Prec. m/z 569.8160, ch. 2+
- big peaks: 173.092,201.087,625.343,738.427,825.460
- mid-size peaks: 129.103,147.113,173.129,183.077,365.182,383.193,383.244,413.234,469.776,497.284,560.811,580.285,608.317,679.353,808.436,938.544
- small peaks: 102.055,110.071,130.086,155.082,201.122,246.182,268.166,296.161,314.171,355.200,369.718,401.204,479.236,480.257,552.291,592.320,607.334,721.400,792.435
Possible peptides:
  EALSIQNHVK (very high)
Matched intensity: 86%
Bond coverage: 8 of 9
Species: Methanococcus maripaludis
Precursor neutral mass: 1137.617 Da
Order not fixed by the main ion series: E1-A2
Assignments:
ion	m/z
a1	102.055
immonium H	110.071
y1-H2O	129.103
y1-NH3	130.086
y1	147.113
a2	173.092
internal-LS-CO	173.129
b2-H2O	183.077
b2	201.087
internal-LS	201.122
y2	246.182
b3-H2O	296.161
b3	314.171
y6^2+	369.718
b4-H2O	383.193
y3	383.244
b4	401.204
y7^2+	413.234
y8^2+	469.776
internal-QNHV	479.236
y4-NH3	480.257
y4	497.284
prec-H2O^2+	560.811
y5-NH3	608.317
y5	625.343
y6-NH3	721.400
y6	738.427
y7-NH3	808.436
y7	825.460
y8	938.544

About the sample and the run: The study covers Nitratidesulfovibrio vulgaris str. Hildenborough and Methanococcus maripaludis S2. Proteins were subjected to digestion with trypsin. Acquired on Orbitrap Exploris 480 with HCD.